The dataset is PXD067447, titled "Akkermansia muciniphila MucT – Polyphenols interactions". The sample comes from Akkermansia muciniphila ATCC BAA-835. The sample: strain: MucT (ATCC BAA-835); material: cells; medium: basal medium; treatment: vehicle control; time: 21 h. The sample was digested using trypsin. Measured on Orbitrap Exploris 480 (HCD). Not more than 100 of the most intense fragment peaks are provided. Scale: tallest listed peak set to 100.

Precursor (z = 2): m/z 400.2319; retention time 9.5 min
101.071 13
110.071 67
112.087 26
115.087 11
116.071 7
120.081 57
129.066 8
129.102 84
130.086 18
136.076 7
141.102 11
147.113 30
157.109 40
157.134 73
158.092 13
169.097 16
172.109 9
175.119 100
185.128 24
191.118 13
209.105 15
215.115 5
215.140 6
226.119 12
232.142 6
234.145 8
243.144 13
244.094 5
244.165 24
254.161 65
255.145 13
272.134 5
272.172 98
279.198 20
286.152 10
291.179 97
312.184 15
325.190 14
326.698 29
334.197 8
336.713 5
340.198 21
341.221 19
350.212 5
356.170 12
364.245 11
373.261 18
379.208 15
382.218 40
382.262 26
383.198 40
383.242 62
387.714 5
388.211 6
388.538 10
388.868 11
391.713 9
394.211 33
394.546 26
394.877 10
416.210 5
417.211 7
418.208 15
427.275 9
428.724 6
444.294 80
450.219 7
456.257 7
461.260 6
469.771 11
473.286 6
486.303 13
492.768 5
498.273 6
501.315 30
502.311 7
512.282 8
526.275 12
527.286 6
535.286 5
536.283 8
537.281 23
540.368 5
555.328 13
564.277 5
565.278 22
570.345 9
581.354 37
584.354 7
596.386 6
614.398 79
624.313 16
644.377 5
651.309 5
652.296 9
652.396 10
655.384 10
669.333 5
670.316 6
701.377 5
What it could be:
- FAHAVVR, high, 99%
Chemical formula: C37H58N12O8
Precursor error: -1.0 ppm
Explained intensity: 32%
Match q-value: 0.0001
From protein: Putative transcriptional regulator (Amuc_0329, B2UMW3)
Precursor neutral mass: 798.449 Da
Order not shown by the fragments: none
Peak labels: {"175.119": "y1", "373.261": "y3", "444.294": "y4", "581.354": "y5", "291.179": "y5²⁺", "652.396": "y6", "326.698": "y6²⁺", "356.170": "b3", "526.275": "b5", "157.109": "y1-H2O", "158.092": "y1-NH3", "427.275": "y4-NH3", "191.118": "a2", "391.713": "parent-NH3²⁺", "379.208": "AHAV internal", "110.071": "Imm-H", "112.087": "Imm-R-NH3", "120.081": "Imm-F"}